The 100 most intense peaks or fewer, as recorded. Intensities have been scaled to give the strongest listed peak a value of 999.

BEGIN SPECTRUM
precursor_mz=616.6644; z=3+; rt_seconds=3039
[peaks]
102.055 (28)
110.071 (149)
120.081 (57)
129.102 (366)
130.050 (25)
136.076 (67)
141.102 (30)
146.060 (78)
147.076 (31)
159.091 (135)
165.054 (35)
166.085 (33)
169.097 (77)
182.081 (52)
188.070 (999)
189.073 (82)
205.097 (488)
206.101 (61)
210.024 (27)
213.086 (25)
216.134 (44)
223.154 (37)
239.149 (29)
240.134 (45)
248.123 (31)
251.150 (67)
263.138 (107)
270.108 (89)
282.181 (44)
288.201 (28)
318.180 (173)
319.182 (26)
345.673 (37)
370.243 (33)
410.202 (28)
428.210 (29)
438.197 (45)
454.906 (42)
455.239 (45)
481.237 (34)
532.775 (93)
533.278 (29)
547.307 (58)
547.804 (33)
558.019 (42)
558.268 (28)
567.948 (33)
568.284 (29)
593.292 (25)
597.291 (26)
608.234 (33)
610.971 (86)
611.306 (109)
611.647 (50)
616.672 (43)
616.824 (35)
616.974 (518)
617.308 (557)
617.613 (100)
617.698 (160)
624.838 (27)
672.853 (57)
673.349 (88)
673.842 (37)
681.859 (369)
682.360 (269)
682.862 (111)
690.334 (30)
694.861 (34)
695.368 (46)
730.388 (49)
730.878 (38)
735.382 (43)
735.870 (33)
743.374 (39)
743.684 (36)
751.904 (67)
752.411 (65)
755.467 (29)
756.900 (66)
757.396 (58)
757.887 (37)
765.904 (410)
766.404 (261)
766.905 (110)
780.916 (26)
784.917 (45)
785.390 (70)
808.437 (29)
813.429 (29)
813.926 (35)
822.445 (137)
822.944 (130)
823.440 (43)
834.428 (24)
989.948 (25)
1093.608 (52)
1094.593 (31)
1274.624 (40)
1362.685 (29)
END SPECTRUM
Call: KQISKAVHSNPGDPALW
P(correct): 99%
Molecular formula: C83H130N24O24
Calculated mass: 1846.9690 Da
Precursor mass error: +1.3 ppm
Intensity explained: 41%
Cleavages seen: 6 of 16
Protein: Superkiller complex protein 3 (SKIC3, Q6PGP7)
Taxon: Homo sapiens
Termini: one end was not made by the enzyme
Residues whose order the peaks leave open: K1-I3, S4-N10, P11-D13
Annotated peaks: 205.097 y1 +W | 318.180 y2 +L | 370.243 b3 +KQI | 1093.608 b10 | 547.307 b10^2 | 681.859 b13^2 +PGD | 730.388 b14^2 +P | 765.904 b15^2 +A | 822.445 b16^2 +L | 239.149 b2-H2O | 240.134 b2-NH3 | 120.081 b2-H2O^2 | 672.853 b13-H2O^2 | 673.349 b13-NH3^2 | 756.900 b15-H2O^2 | 813.926 b16-NH3^2 | 270.108 PGD internal | 282.181 PAL internal | 438.197 PGDPA internal | 110.071 imm(H) | 159.091 imm(W) | 206.101 y1 isotope | 319.182 y2 isotope | 547.804 b10^2 isotope | 682.360 b13^2 isotope | 682.862 b13^2 2nd isotope | 757.396 b15-H2O^2 isotope | 766.404 b15^2 isotope | 766.905 b15^2 2nd isotope | 822.944 b16^2 isotope | 823.440 b16^2 2nd isotope

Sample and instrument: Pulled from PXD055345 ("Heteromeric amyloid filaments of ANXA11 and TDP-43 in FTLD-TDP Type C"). Sample: Homo sapiens. Protease for the digest: chymotrypsin. These are HCD spectra acquired on Q Exactive Plus.